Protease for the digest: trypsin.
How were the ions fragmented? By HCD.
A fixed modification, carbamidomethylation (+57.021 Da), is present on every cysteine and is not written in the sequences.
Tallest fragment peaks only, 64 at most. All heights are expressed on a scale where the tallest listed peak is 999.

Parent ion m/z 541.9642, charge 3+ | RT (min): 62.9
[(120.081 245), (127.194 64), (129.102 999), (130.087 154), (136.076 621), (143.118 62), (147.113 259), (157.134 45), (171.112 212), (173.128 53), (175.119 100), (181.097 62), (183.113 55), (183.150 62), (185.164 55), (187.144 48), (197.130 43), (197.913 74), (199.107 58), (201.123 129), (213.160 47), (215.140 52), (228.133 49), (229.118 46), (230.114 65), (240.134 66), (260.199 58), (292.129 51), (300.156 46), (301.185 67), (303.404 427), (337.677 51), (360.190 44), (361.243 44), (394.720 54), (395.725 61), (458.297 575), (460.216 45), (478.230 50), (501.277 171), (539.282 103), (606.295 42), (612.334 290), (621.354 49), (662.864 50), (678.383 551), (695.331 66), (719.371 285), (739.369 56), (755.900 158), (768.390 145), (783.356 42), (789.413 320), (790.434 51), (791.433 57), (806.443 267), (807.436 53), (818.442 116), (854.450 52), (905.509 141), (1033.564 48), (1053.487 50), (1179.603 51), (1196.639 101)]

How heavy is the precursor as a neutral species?
Taking the proton mass 1.00728 off the m/z and then multiplying by 3 gives 1622.871 Da.

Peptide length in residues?
Its length is 14 residues.

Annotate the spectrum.
| m/z | ion |
|---|---|
| 147.113 | y1 |
| 260.199 | y2 |
| 361.243 | y3 |
| 458.297 | y4 |
| 621.354 | y5 |
| 678.383 | y6 |
| 806.443 | y7 |
| 905.509 | y8 |
| 1033.564 | y9 |
| 1196.639 | y10 |
| 662.864 | y11 2+ |
| 755.900 | y13 2+ |
| 171.112 | b2 |
| 300.156 | b3 |
| 719.371 | b6 |
| 360.190 | b6 2+ |
| 818.442 | b7 |
| 129.102 | y1-H2O |
| 130.087 | y1-NH3 |
| 789.413 | y7-NH3 |
| 394.720 | y7-H2O 2+ |
| 1179.603 | y10-NH3 |
| 143.118 | a2 |
| 181.097 | int PT-H2O |
| 187.144 | int TL-CO |
| 197.130 | int TL-H2O |
| 199.107 | int PT |
| 215.140 | int TL |
| 228.133 | int QV |
| 292.129 | int YQ |
| 478.230 | int GEKY |
| 136.076 | Y immonium |

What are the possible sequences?
LGEKYQVQGYPTLK 0.99

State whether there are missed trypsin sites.
The number of missed sites is 1: after K4.